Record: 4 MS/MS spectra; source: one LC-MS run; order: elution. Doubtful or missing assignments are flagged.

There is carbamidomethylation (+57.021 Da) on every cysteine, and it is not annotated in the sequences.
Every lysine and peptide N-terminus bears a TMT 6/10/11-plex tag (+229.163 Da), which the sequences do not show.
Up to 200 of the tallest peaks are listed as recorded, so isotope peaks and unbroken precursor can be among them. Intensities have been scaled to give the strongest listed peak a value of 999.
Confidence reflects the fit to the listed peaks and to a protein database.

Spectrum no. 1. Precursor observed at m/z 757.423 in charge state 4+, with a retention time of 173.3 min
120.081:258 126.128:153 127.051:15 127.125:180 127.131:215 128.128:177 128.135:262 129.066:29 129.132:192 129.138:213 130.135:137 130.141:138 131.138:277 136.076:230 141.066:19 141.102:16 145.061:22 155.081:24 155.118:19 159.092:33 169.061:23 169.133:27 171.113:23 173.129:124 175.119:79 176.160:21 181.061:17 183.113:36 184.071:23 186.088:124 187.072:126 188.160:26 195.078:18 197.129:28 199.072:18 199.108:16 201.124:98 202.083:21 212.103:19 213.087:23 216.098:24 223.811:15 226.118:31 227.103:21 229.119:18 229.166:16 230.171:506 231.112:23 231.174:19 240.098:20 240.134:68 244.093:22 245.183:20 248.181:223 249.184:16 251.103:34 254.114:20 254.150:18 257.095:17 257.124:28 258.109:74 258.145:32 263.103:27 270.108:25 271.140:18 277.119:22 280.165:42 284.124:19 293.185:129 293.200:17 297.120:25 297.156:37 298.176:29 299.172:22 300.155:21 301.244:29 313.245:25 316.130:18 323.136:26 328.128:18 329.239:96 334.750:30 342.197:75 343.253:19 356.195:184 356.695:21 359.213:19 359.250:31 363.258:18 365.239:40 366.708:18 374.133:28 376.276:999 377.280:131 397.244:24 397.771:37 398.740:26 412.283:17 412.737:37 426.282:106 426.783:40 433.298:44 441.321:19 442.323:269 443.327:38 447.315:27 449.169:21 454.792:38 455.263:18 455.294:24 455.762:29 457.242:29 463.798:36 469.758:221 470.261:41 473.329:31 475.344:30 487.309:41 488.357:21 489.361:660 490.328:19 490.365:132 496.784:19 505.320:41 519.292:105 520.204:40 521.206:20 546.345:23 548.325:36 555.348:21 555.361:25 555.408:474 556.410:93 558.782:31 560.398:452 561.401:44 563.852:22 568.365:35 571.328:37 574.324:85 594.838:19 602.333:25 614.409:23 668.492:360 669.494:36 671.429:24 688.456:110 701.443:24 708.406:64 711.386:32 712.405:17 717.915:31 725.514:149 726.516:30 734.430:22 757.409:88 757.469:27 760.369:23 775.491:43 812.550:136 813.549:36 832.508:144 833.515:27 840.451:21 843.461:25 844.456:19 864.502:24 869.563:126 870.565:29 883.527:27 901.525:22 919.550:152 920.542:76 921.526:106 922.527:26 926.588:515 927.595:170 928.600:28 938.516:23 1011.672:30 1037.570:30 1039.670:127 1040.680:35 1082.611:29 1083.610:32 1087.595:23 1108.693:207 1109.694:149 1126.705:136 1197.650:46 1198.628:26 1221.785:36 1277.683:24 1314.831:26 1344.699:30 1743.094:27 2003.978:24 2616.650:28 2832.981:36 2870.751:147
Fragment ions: 376.276 [y1+]; 489.361 [y2+]; 926.588 [b8+]; 230.171 [whole tag]; 555.408 [b3+]; 560.398 [y3+]; 668.492 [b4+]; 131.138 [tag reporter]; 442.323 [b2+]; 128.135 [tag reporter]; 120.081 [imm(F)]; 136.076 [imm(Y)]; 127.131 [tag reporter]; 129.138 [tag reporter]; 1108.693 [b10-H2O+]; 129.132 [tag reporter]; 127.125 [tag reporter]; 128.128 [tag reporter]; 927.595 [b8+ M+1]; 126.128 [tag reporter]; 919.550 [y7+]; 1109.694 [b10-H2O+ M+1]; 725.514 [b5+]; 832.508 [y6+]; 130.141 [tag reporter]; 130.135 [tag reporter]; 1126.705 [b10+]; 812.550 [b6+]; 490.365 [y2+ M+1]; 377.280 [y1+ M+1]; 1039.670 [b9+]; 869.563 [b7+]; 187.072 [internal GE]; 173.129 [internal LS-CO]; 186.088 [internal GQ]; 688.456 [y4+]; 201.124 [internal LS]; 329.239 [b1+]; 556.410 [b3+ M+1]; 258.109 [internal AGE]; 240.134 [internal LGS-H2O]; 561.401 [y3+ M+1]; 775.491 [y5+]; 443.327 [b2+ M+1]; 669.494 [b4+ M+1]; 183.113 [internal LS-H2O]; 813.549 [b6+ M+1]; 1221.785 [b11-H2O+]; 1040.680 [b9+ M+1]; 251.103 [internal YS]; 1083.610 [y8+ M+1]; 258.145 [internal LGS]; 359.250 [y1-NH3+]; 726.516 [b5+ M+1]; 1344.699 [y10+]; 1011.672 [a9+]; 1082.611 [y8+]; 301.244 [a1+]; 870.565 [b7+ M+1]; 129.066 [internal AG]; 928.600 [b8+ M+2]; 257.124 [internal GQA]; 833.515 [y6+ M+1]; 263.103 [internal FD]; 216.098 [internal SQ]; 671.429 [y4-NH3+]; 169.061 [internal GE-H2O]; 184.071 [internal GSG-H2O]; 171.113 [internal LG]; 901.525 [y7-H2O+]; 299.172 [internal IGQ]; 145.061 [internal GS]; 277.119 [internal EF]; 449.169 [internal GEFD]; 202.083 [internal GSG]; 245.183 [y2++]; 240.098 [internal AGE-H2O]; 231.174 [whole tag M+1]; 127.051 [internal GS-H2O]
Candidate: VLILGSGGLSIGQAGEFDYSGSQAIK isolated at M+1, probability 99%
PTMs: only the fixed ones | Elemental formula: C130[13C]8H223N31[15N]2O42

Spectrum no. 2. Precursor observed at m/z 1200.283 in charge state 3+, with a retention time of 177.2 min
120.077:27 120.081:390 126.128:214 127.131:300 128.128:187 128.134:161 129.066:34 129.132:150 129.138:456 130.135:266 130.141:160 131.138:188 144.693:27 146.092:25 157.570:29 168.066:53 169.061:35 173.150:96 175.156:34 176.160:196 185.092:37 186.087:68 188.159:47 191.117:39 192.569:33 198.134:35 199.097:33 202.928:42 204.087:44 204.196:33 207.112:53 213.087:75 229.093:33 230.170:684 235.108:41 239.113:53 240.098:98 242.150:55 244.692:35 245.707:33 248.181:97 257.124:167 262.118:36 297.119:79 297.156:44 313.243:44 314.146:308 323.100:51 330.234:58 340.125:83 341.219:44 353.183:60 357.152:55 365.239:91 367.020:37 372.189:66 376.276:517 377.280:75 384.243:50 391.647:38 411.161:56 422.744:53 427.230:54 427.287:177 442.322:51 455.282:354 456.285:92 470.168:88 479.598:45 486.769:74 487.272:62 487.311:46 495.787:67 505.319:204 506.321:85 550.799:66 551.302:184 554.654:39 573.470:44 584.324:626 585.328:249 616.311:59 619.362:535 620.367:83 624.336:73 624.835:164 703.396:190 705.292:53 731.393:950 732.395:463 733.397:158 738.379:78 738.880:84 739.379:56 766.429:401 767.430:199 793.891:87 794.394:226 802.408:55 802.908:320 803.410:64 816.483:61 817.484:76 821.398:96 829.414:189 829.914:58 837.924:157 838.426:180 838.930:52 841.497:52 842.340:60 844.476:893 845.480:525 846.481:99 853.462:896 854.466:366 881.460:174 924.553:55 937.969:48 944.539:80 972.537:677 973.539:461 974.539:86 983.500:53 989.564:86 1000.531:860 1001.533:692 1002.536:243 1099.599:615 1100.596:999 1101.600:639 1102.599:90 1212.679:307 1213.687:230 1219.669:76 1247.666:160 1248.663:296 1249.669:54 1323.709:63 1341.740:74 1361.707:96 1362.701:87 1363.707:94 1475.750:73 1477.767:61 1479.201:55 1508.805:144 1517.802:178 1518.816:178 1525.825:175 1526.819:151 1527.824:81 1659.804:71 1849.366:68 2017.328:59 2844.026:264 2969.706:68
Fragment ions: 1100.596 [b8-CH4SO+]; 731.393 [b5-CH4SO+]; 853.462 [y5+]; 844.476 [b6-CH4SO+]; 1000.531 [y6+]; 1001.533 [y6+ M+1]; 230.170 [whole tag]; 972.537 [b7-CH4SO+]; 1101.600 [b8-CH4SO+ M+1]; 584.324 [b4-CH4SO+]; 1099.599 [y7+]; 619.362 [y3+]; 845.480 [b6-CH4SO+ M+1]; 376.276 [y1+]; 732.395 [b5-CH4SO+ M+1]; 973.539 [b7-CH4SO+ M+1]; 129.138 [tag reporter]; 766.429 [y4+]; 120.081 [imm(F)]; 854.466 [y5+ M+1]; 455.282 [b3-CH4SO+]; 314.146 [internal NQA]; 1212.679 [y8+]; 127.131 [tag reporter]; 1248.663 [b9-CH4SO+ M+1]; 130.135 [tag reporter]; 585.328 [b4-CH4SO+ M+1]; 1002.536 [y6+ M+2]; 1213.687 [y8+ M+1]; 126.128 [tag reporter]; 505.319 [y2+]; 767.430 [y4+ M+1]; 131.138 [tag reporter]; 128.128 [tag reporter]; 1525.825 [y11+]; 128.134 [tag reporter]; 1247.666 [b9-CH4SO+]; 130.141 [tag reporter]; 733.397 [b5-CH4SO+ M+2]; 1526.819 [y11+ M+1]; 129.132 [tag reporter]; 1508.805 [y11-NH3+]; 846.481 [b6-CH4SO+ M+2]; 1361.707 [b10-CH4SO+]; 1363.707 [b10-CH4SO+ M+2]; 456.285 [b3-CH4SO+ M+1]; 1102.599 [b8-CH4SO+ M+2]; 1362.701 [b10-CH4SO+ M+1]; 974.539 [b7-CH4SO+ M+2]; 506.321 [y2+ M+1]; 620.367 [y3+ M+1]; 1527.824 [y11+ M+2]; 377.280 [y1+ M+1]; 1475.750 [b11-CH4SO+]; 372.189 [internal SVGQ]; 1323.709 [y9-NH3+]; 357.152 [internal NNQ]; 1249.669 [b9-CH4SO+ M+2]; 427.230 [y5++]; 983.500 [y6-NH3+]; 384.243 [b2-CH4SO+]; 487.311 [y2-H2O+]; 341.219 [internal QLV]
Candidate: M[Oxidation]AAEFIQQFNNQAFSVGQQLVFSFNEK isolated at M+2, probability 80% / none of these, probability 20%

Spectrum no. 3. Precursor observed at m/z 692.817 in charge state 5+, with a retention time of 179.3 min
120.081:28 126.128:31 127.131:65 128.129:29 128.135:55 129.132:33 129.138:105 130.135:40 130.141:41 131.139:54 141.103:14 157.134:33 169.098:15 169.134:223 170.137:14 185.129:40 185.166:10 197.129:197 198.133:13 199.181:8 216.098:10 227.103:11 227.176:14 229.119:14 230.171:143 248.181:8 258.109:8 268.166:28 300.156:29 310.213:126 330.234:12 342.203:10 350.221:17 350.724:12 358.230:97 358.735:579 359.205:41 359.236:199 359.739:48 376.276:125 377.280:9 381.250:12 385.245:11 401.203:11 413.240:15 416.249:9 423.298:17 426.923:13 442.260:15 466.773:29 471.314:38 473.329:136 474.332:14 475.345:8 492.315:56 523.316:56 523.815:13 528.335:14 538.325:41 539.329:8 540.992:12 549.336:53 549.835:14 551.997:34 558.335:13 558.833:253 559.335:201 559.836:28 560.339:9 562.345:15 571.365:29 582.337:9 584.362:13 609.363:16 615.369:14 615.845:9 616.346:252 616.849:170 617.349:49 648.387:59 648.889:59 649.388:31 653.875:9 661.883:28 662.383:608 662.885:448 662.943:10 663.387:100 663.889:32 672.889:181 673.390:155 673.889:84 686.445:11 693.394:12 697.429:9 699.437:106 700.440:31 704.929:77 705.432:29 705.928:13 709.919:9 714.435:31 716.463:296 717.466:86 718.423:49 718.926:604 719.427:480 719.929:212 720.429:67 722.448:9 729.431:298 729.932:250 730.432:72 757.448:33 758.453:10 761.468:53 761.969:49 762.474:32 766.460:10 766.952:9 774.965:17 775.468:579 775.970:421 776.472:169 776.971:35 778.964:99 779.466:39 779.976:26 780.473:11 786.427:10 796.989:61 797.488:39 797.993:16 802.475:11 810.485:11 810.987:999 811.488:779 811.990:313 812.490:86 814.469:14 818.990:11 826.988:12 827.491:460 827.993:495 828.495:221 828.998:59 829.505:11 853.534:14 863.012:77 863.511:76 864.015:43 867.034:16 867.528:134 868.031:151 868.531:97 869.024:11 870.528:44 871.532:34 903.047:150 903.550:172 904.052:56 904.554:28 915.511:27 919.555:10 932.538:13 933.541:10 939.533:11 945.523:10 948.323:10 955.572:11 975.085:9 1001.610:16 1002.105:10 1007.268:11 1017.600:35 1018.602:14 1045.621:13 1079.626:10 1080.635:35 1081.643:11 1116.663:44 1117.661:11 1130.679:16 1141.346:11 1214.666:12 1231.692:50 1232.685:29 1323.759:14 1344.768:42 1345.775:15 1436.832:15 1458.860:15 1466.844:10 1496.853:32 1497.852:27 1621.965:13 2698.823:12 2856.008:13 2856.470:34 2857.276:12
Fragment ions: 810.987 [b13++]; 811.488 [b13++ M+1]; 662.383 [b10++]; 718.926 [b11++]; 358.735 [y4++]; 775.468 [b12++]; 827.993 [y13++ M+1]; 719.427 [b11++ M+1]; 827.491 [y13++]; 662.885 [b10++ M+1]; 775.970 [b12++ M+1]; 811.990 [b13++ M+2]; 729.431 [y11++]; 716.463 [y4+]; 558.833 [y8++]; 616.346 [y9++]; 729.932 [y11++ M+1]; 169.134 [internal PV-CO]; 828.495 [y13++ M+2]; 719.929 [b11++ M+2]; 559.335 [y8++ M+1]; 359.236 [y4++ M+1]; 197.129 [internal PV]; 672.889 [y10++]; 903.550 [b15++ M+1]; 616.849 [y9++ M+1]; 776.472 [b12++ M+2]; 673.390 [y10++ M+1]; 868.031 [b14++ M+1]; 903.047 [b15++]; 230.171 [whole tag]; 867.528 [b14++]; 310.213 [internal PVL]; 376.276 [y1+]; 699.437 [y4-NH3+]; 129.138 [tag reporter]; 663.387 [b10++ M+2]; 778.964 [y12++]; 868.531 [b14++ M+2]; 358.230 [b1+]; 812.490 [b13++ M+3]; 717.466 [y4+ M+1]; 673.889 [y10++ M+2]; 863.012 [y14++]; 863.511 [y14++ M+1]; 730.432 [y11++ M+2]; 720.429 [b11++ M+3]; 127.131 [tag reporter]; 828.998 [y13++ M+3]; 523.316 [y7++]; 492.315 [b7++]; 904.052 [b15++ M+2]; 128.135 [tag reporter]; 131.139 [tag reporter]; 549.336 [b8++]; 1231.692 [y9+]; 617.349 [y9++ M+2]; 359.739 [y4++ M+2]; 1116.663 [y8+]; 864.015 [y14++ M+2]; 1344.768 [y10+]; 538.325 [internal PVLLD]; 130.141 [tag reporter]; 185.129 [internal LA]; 130.135 [tag reporter]; 779.466 [y12++ M+1]; 471.314 [b2+]; 1080.635 [b8-NH3+]; 776.971 [b12++ M+3]; 551.997 [y13+++]; 157.134 [internal LA-CO]; 129.132 [tag reporter]; 663.889 [b10++ M+3]; 126.128 [tag reporter]; 700.440 [y4-NH3+ M+1]; 714.435 [b5+]; 128.129 [tag reporter]; 466.773 [y6++]; 300.156 [internal LDA]; 559.836 [y8++ M+2]; 904.554 [b15++ M+3]; 268.166 [internal APV]; 915.511 [y6-NH3+]; 350.221 [y4-NH3++]; 423.298 [internal PVLL]; 609.363 [internal PVLLDA]; 169.098 [internal AP]; 1345.775 [y10+ M+1]; 413.240 [internal LLDA]; 1436.832 [b11+]; 615.369 [b4+]; 814.469 [y5-NH3+]; 549.835 [b8++ M+1]; 227.176 [internal IL]; 229.119 [internal LD]; 170.137 [internal PV-CO M+1]; 1323.759 [b10+]; 528.335 [b3+]; 141.103 [internal AP-CO]; 1045.621 [y7+]; 523.815 [y7++ M+1]; 932.538 [y6+]; 198.133 [internal PV M+1]; 330.234 [a1+]; 1214.666 [y9-NH3+]; 381.250 [internal IAPV]; 350.724 [y4-NH3++ M+1]; 1117.661 [y8+ M+1]; 227.103 [internal PE]; 802.475 [b13-NH3++]; 401.203 [internal DALT]; 686.445 [a5+]; 1081.643 [b8-NH3+ M+1]; 919.555 [y15++]; 933.541 [y6+ M+1]; 766.460 [b12-H2O++]; 342.203 [internal LLD]; 653.875 [b10-NH3++]; 560.339 [y8++ M+3]; 709.919 [b11-H2O++]; 377.280 [y1+ M+1]; 416.249 [y5++]; 766.952 [b12-NH3++]; 199.181 [internal IL-CO]; 539.329 [internal PVLLD M+1]
Candidate: QIGSVIRNPEILAIAPVLLDALTDPSRK isolated at M+2, probability 99%
PTMs: only the fixed ones | Elemental formula: C150[13C]8H271N39[15N]2O44

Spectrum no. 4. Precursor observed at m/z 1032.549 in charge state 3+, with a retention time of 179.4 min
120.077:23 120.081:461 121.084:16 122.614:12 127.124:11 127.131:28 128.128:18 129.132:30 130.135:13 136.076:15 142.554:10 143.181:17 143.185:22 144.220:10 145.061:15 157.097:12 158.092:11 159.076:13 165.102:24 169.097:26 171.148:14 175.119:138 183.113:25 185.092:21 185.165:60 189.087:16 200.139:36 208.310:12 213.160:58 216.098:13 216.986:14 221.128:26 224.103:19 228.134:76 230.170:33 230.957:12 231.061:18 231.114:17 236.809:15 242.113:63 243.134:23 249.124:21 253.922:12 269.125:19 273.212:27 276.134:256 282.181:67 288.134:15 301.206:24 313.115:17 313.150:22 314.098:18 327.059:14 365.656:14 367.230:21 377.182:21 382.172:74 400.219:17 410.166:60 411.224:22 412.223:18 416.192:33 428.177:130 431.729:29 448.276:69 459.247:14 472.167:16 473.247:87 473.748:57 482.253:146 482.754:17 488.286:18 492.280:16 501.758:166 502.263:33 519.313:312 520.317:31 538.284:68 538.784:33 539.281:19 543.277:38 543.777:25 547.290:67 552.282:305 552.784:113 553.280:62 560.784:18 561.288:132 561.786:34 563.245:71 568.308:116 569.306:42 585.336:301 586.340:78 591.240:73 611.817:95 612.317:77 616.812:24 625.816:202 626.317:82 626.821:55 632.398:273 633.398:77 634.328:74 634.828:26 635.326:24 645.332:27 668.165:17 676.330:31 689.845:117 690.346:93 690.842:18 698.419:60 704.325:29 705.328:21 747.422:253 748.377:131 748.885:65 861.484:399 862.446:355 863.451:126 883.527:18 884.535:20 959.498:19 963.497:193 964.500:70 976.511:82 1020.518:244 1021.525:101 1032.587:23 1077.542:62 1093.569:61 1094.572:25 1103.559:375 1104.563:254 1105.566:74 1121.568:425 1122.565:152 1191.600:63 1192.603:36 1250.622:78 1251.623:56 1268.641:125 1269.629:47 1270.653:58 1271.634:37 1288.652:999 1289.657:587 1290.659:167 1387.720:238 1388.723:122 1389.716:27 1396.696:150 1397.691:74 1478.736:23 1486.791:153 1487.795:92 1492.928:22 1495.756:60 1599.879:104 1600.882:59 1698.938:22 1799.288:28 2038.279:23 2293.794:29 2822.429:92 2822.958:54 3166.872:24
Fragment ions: 1288.652 [y12+]; 1289.657 [y12+ M+1]; 120.081 [imm(F)]; 1121.568 [b9+]; 861.484 [y7+]; 1103.559 [b9-H2O+]; 862.446 [b6+]; 519.313 [b3+]; 585.336 [y5+]; 632.398 [b4+]; 276.134 [internal FQ]; 1104.563 [b9-H2O+ M+1]; 747.422 [b5+]; 1020.518 [b8+]; 1387.720 [y13+]; 963.497 [b7+]; 1290.659 [y12+ M+2]; 1486.791 [y14+]; 1122.565 [b9+ M+1]; 1396.696 [b11+]; 175.119 [y1+]; 428.177 [internal PSGAD]; 863.451 [b6+ M+1]; 1268.641 [b10+]; 1388.723 [y13+ M+1]; 568.308 [y5-NH3+]; 1599.879 [y15+]; 1021.525 [b8+ M+1]; 1487.795 [y14+ M+1]; 976.511 [y8+]; 586.340 [y5+ M+1]; 1250.622 [b10-H2O+]; 633.398 [b4+ M+1]; 228.134 [internal QV]; 1105.566 [b9-H2O+ M+2]; 1397.691 [b11+ M+1]; 591.240 [internal PSGADY]; 964.500 [b7+ M+1]; 448.276 [b2+]; 282.181 [internal IPA]; 242.113 [internal PSG]; 1191.600 [y11+]; 1093.569 [a9+]; 698.419 [y6+]; 1495.756 [b12+]; 185.165 [internal VI-CO]; 1600.882 [y15+ M+1]; 213.160 [internal VI]; 1270.653 [y12-H2O+]; 1251.623 [b10-H2O+ M+1]; 569.306 [y5-NH3+ M+1]; 1271.634 [y12-NH3+]; 1192.603 [y11+ M+1]; 200.139 [internal QV-CO]; 230.170 [whole tag]; 520.317 [b3+ M+1]; 129.132 [tag reporter]; 127.131 [tag reporter]; 273.212 [a1+]; 1389.716 [y13+ M+2]; 221.128 [internal TF-CO]; 169.097 [internal PA]; 1094.572 [a9+ M+1]; 301.206 [b1+]; 243.134 [internal LE]; 1478.736 [b12-NH3+]; 313.150 [internal PSGA]; 1698.938 [y16+]; 411.224 [internal PALE]; 377.182 [internal TFQ]; 249.124 [internal TF]; 185.092 [internal PS]; 224.103 [internal PSG-H2O]; 488.286 [y4+]; 231.061 [internal DD]; 128.128 [tag reporter]; 400.219 [y3-NH3+]; 231.114 [internal TF-H2O]; 121.084 [imm(F) M+1]; 136.076 [imm(Y)]; 145.061 [internal SG]; 159.076 [internal TG]; 216.098 [internal SGA]; 130.135 [tag reporter]; 157.097 [internal PS-CO]; 158.092 [y1-NH3+]; 127.124 [tag reporter]
Candidate: AFAIDDTGTFQVIVVPSGADYIPALER isolated at M+1, probability 99%
PTMs: only the fixed ones | Elemental formula: C139[13C]4H221N32[15N]O43

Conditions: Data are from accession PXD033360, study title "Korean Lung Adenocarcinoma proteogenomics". Sample source (organism): Homo sapiens. Sample details: material: lung tissue; clinical group: never-smoker lung adenocarcinoma without EGFR or ALK alteration; extract: tryptic peptides, high-pH reversed-phase fraction, global proteome; fraction: 23. The proteins had been digested by trypsin. Acquisition: HCD on Q Exactive.